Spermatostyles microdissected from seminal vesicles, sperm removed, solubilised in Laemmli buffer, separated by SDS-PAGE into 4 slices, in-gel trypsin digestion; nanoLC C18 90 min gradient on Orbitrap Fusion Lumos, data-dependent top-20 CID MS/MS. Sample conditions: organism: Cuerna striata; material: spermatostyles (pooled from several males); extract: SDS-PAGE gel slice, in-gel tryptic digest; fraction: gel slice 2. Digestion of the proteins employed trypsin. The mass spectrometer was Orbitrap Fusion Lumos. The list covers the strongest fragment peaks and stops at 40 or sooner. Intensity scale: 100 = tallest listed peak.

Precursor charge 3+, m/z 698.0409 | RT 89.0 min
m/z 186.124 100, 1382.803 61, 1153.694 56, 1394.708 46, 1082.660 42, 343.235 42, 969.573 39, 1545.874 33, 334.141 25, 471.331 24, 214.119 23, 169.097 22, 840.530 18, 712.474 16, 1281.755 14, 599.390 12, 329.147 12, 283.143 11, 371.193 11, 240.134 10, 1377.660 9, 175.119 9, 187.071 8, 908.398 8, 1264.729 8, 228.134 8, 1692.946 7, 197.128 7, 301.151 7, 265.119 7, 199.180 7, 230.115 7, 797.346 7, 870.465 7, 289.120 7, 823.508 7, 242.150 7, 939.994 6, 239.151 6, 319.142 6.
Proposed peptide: NVDAFYTQALEQIQKPVK, 99%
Modified residues: none
Calculated mass: 2091.1001 Da
Precursor mass error: +0.4 ppm
Explained intensity: 78%
Cleavages seen: 14 of 17
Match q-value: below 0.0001
Protein: Cilia- and flagella-associated protein 91 (g.29663, A0A1B6FAT7)
Measured neutral mass: 2091.101 Da
Interpreted peaks: 186.124 = a2; 1382.803 = y12; 1153.694 = y10; 1082.660 = y9; 343.235 = y3; 969.573 = y8; 1545.874 = y13; 334.141 = internal DAF; 471.331 = y4; 214.119 = b2; 840.530 = y7; 712.474 = y6; 1281.755 = y11; 599.390 = y5; 329.147 = b3; 371.193 = internal LEQ; 187.071 = internal DA; 1264.729 = y11-NH3; 1692.946 = y14; 197.128 = internal PV; 301.151 = a3; 265.119 = internal YT; 230.115 = internal TQ; 823.508 = y7-NH3; 242.150 = internal QI